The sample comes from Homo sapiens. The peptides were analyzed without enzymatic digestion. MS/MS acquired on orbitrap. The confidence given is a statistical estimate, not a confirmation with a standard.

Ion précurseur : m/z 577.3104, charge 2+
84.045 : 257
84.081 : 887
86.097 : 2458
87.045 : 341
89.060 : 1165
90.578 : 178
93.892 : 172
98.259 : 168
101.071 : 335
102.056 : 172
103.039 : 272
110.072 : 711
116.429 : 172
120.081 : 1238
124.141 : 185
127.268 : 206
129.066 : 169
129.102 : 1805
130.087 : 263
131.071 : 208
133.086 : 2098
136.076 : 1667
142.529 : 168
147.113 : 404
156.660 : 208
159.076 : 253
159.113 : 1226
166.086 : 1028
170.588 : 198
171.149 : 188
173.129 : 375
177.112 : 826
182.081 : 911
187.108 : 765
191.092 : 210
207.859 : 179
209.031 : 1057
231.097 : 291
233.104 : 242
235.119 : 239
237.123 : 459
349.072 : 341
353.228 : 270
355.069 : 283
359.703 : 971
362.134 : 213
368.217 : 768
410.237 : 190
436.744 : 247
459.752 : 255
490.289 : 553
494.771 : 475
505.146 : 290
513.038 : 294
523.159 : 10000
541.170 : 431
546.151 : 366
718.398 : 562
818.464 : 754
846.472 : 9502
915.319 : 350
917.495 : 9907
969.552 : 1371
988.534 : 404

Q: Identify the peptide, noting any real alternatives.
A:
1. RPVHLDQAAF | 99%

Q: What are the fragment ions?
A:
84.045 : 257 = Imm-Q-NH3
84.081 : 887 = ?
86.097 : 2458 = Imm-L/I
87.045 : 341 = ?
89.060 : 1165 = ?
90.578 : 178 = ?
93.892 : 172 = ?
98.259 : 168 = ?
101.071 : 335 = Imm-Q
102.056 : 172 = ?
103.039 : 272 = ?
110.072 : 711 = Imm-H
116.429 : 172 = ?
120.081 : 1238 = Imm-F
124.141 : 185 = ?
127.268 : 206 = ?
129.066 : 169 = ?
129.102 : 1805 = ?
130.087 : 263 = ?
131.071 : 208 = ?
133.086 : 2098 = ?
136.076 : 1667 = ?
142.529 : 168 = ?
147.113 : 404 = ?
156.660 : 208 = ?
159.076 : 253 = ?
159.113 : 1226 = ?
166.086 : 1028 = y1
170.588 : 198 = ?
171.149 : 188 = ?
173.129 : 375 = ?
177.112 : 826 = ?
182.081 : 911 = ?
187.108 : 765 = ?
191.092 : 210 = ?
207.859 : 179 = ?
209.031 : 1057 = ?
231.097 : 291 = ?
233.104 : 242 = ?
235.119 : 239 = ?
237.123 : 459 = y2
349.072 : 341 = ?
353.228 : 270 = b3
355.069 : 283 = ?
359.703 : 971 = b6++
362.134 : 213 = ?
368.217 : 768 = ?
410.237 : 190 = ?
436.744 : 247 = ?
459.752 : 255 = ?
490.289 : 553 = b4
494.771 : 475 = b9++
505.146 : 290 = ?
513.038 : 294 = ?
523.159 : 10000 = ?
541.170 : 431 = ?
546.151 : 366 = ?
718.398 : 562 = b6
818.464 : 754 = ?
846.472 : 9502 = ?
915.319 : 350 = ?
917.495 : 9907 = b8
969.552 : 1371 = ?
988.534 : 404 = b9

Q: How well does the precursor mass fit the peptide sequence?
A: The calculated m/z equals 577.3093; accordingly, the error equals +2.0 ppm.